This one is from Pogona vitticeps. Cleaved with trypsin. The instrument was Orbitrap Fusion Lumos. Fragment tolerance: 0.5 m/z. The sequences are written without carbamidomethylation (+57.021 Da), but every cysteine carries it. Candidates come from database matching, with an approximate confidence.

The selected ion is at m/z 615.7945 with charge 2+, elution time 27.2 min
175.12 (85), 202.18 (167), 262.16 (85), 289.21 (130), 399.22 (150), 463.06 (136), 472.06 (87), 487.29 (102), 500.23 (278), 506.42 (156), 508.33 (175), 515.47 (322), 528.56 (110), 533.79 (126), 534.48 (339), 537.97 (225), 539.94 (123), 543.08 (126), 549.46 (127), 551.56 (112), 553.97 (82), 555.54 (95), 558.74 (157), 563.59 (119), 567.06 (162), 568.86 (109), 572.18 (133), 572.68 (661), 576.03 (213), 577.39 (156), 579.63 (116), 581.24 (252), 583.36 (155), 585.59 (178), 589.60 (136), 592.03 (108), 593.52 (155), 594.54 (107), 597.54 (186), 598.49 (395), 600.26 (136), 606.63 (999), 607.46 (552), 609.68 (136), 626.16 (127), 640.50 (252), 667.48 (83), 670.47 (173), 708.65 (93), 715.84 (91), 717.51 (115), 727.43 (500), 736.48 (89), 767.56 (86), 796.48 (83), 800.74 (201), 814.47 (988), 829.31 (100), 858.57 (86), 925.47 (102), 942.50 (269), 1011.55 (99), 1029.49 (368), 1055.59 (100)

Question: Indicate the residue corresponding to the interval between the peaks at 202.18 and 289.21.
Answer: The distance between the peaks is 87.03, which fits the residue mass of serine (S), 87.03.

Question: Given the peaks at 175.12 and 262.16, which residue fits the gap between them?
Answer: Observed difference: 87.04. Matching residue: serine (S). Residue mass: 87.03.

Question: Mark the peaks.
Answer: 175.12 -> y1, 202.18 -> b2, 262.16 -> y2, 289.21 -> b3, 399.22 -> y3 or b4-18, 472.06 -> y9^2, 487.29 -> b5-17, 500.23 -> y4, 515.47 -> y10^2, 572.68 -> y11^2, 600.26 -> b7-18, 606.63 -> parent-18^2, 670.47 -> y6, 727.43 -> y7, 796.48 -> y8-18, 814.47 -> y8, 925.47 -> y9-17, 942.50 -> y9, 1011.55 -> y10-18, 1029.49 -> y10

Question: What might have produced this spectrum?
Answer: SNSQSGGLTHSR 0.99

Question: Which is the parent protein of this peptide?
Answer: Testis-expressed protein 2 isoform X1 (TEX2, A0ABM5FNY1), residues 729 to 740.